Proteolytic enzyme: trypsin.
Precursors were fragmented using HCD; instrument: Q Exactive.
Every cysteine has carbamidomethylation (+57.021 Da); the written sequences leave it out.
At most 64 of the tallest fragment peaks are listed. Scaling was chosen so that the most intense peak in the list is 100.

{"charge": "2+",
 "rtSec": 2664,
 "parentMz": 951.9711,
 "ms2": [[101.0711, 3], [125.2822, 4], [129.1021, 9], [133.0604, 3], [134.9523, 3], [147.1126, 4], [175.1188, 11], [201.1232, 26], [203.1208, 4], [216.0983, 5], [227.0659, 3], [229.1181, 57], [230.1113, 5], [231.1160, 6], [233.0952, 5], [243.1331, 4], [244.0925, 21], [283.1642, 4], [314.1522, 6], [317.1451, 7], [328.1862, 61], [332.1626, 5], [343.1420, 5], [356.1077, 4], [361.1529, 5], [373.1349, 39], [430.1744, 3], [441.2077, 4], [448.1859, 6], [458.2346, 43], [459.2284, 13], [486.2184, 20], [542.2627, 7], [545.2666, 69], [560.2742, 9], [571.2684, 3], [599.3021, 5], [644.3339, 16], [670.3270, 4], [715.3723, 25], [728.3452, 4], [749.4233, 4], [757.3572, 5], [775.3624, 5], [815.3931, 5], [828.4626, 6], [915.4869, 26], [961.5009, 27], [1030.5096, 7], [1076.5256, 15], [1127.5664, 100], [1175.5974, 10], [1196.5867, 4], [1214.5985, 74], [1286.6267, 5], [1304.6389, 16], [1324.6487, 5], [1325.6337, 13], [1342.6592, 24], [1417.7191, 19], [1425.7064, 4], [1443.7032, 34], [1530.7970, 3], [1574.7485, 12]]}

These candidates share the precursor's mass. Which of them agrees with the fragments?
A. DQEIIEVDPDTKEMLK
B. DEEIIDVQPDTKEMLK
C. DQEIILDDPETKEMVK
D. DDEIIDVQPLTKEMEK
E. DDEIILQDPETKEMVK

Option: A; peptide: DQEIIEVDPDTKEMLK.

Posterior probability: 0.99
Peak labels:
101.0711  imm Q
129.1021  y_1-H2O
147.1126  y_1
216.0983  a_2
227.0659  b_2-NH3
244.0925  b_2
356.1077  b_3-NH3
373.1349  b_3
486.2184  b_4
571.2684  int PDTKE
599.3021  b_5
728.3452  b_6
749.4233  y_6
961.5009  y_8
1076.5256  y_9
1175.5974  y_10
1286.6267  y_11-H2O
1304.6389  y_11
1417.7191  y_12
1530.7970  y_13